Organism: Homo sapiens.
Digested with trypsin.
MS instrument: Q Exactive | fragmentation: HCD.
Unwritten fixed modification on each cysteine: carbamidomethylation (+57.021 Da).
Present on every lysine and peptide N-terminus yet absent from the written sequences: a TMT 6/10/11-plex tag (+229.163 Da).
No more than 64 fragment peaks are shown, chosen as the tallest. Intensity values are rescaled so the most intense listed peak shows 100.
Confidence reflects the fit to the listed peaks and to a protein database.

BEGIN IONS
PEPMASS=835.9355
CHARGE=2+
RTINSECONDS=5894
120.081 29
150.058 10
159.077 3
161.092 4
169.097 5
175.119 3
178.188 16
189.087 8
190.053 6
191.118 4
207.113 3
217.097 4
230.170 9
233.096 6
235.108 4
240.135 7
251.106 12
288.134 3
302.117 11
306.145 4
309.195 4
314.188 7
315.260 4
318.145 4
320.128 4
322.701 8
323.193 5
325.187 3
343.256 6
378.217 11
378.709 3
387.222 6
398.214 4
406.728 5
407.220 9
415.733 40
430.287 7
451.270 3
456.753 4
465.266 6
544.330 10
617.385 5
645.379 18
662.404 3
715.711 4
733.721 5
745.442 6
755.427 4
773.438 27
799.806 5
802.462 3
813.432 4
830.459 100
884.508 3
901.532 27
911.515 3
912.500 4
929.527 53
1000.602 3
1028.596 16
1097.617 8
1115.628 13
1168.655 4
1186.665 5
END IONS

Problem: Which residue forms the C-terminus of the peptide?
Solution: Methionine, written M.

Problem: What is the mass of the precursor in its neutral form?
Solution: Neutral mass = 2 × (m/z − 1.00728) = 1669.856 Da.

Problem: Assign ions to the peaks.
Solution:
y1 +M	150.058
y2 +T	251.106
b1 +L	343.256
b2 +S	430.287
b3 +N	544.330
b4 +T	645.379
b5 +Q	773.438
b6 +G	830.459
b7 +V	929.527
b8 +V	1028.596
b9 +S	1115.628
b10 +A	1186.665
y2-18	233.096
y3-18	320.128
b5-18	755.427
b6-17	813.432
b7-18	911.515
b7-17	912.500
b9-18	1097.617
b10-18	1168.655
a1	315.260
a4	617.385
a5	745.442
a6	802.462
a7	901.532
a8	1000.602
int. SA	159.077
int. ST-28	161.092
int. ST	189.087
int. FS-28	207.113
int. FS-18	217.097
int. FS	235.108
int. SAF-18	288.134
int. SAF	306.145
imm. F	120.081
whole tag	230.170

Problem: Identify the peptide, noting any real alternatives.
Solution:
  LSNTQGVVSAFSTM 0.99

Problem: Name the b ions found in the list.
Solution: b1, b2, b3, b4, b5, b6, b7, b8, b9 and b10.

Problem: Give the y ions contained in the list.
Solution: y1 and y2.

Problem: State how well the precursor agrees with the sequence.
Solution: The calculated value is m/z 835.9347, and the resulting error is +1.0 ppm.